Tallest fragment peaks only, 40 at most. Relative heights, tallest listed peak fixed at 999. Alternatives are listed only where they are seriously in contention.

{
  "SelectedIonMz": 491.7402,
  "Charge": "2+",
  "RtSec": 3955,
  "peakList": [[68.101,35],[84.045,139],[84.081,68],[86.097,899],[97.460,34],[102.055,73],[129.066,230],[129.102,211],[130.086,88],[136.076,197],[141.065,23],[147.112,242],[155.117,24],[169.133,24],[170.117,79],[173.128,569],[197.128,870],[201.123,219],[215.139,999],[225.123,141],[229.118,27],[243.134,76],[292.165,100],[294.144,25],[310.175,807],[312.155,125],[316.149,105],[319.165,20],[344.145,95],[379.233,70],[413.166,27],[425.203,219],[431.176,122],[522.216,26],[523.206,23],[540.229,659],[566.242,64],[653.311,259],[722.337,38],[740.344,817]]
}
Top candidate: EISLDDYK
Estimated probability: 0.99
Modified residues: none | Monoisotopic mass: 981.4655 Da | Intensity explained: 83% | Cleavages seen: 6 of 7 | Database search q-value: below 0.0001 | Protein: Peroxiredoxin (CHLRE_02g114600v5, A8I2V3) | Neutral mass: 981.466 Da | Residues whose order the peaks leave open: E1-I2
Ion assignments: 84.045: Imm-E-18, 84.081: Imm-K-17, 86.097: Imm-L/I, 102.055: a1, 129.102: y1-18, 130.086: y1-17, 136.076: Imm-Y, 147.112: y1, 173.128: int IS-28, 201.123: int IS, 215.139: a2, 225.123: b2-18, 229.118: int LD, 243.134: b2, 292.165: y2-18, 310.175: y2, 312.155: b3-18, 316.149: int SLD, 344.145: int LDD, 425.203: y3, 431.176: int SLDD, 522.216: y4-18, 523.206: y4-17, 540.229: y4, 653.311: y5, 722.337: y6-18, 740.344: y6

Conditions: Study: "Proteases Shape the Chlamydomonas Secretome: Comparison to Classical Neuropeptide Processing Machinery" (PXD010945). Taxon: Chlamydomonas reinhardtii. Soluble secretome of mating Chlamydomonas reinhardtii gametes (plus and minus mixed) was analysed to find proteases and cleaved extracellular matrix proteins such as pherophorins. Proteins were fractionated by SDS-PAGE gel slices and identified by LC-MS/MS. Runs are replicate secretome preparations without a comparison between conditions. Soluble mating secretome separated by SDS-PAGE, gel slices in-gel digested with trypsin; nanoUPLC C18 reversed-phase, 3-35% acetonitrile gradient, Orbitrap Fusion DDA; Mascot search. The sample: material: soluble secretome of mating gametes; extract: SDS-PAGE gel slice, tryptic digest. The digesting enzyme was trypsin. Instrument for these spectra: Orbitrap Fusion.